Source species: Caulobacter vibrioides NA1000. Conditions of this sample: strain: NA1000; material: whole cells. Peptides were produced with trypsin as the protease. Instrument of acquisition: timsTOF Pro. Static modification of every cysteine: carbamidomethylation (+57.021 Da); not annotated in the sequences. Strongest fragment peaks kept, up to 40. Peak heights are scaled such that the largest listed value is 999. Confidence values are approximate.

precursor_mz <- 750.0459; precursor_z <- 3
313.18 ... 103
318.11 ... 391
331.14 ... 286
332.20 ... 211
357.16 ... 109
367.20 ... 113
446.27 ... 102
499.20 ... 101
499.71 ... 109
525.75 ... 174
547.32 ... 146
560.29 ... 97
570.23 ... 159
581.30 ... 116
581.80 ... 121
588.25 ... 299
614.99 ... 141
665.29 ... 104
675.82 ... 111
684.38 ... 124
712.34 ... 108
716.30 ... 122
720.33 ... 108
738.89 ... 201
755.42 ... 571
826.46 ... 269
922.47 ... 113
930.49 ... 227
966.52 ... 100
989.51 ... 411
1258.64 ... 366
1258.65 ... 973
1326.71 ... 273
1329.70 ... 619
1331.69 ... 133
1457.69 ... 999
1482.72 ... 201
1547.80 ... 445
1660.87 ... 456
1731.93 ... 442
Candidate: DAMAQAIAFAPTAYAAHASTLR
Confidence: confident, 99%
Also possible: none close
PTMs: none
Matched intensity: 64%
Source protein: Cyclase homology domain protein (CCNA_01481, A0A0H3C870)
Observed mass: 2247.116 Da
Residues the ladder does not order: D1-M3, T12-A13, A18-R22
Peak annotations:
313.18 ... 103 "?"
318.11 ... 391 "b3"
331.14 ... 286 "int(MAQ)"
332.20 ... 211 "int(IAF)"
357.16 ... 109 "?"
367.20 ... 113 "?"
446.27 ... 102 "?"
499.20 ... 101 "b5-H2O"
499.71 ... 109 "?"
525.75 ... 174 "?"
547.32 ... 146 "y5"
560.29 ... 97 "?"
570.23 ... 159 "b6-H2O"
581.30 ... 116 "y11^2"
581.80 ... 121 "y11^2 isotope"
588.25 ... 299 "b6"
614.99 ... 141 "?"
665.29 ... 104 "?"
675.82 ... 111 "?"
684.38 ... 124 "y6"
712.34 ... 108 "?"
716.30 ... 122 "?"
720.33 ... 108 "?"
738.89 ... 201 "y14^2"
755.42 ... 571 "y7"
826.46 ... 269 "y8"
922.47 ... 113 "?"
930.49 ... 227 "y18^2"
966.52 ... 100 "?"
989.51 ... 411 "y9"
1258.64 ... 366 "?"
1258.65 ... 973 "y12"
1326.71 ... 273 "?"
1329.70 ... 619 "y13"
1331.69 ... 133 "?"
1457.69 ... 999 "?"
1482.72 ... 201 "?"
1547.80 ... 445 "y15"
1660.87 ... 456 "y16"
1731.93 ... 442 "y17"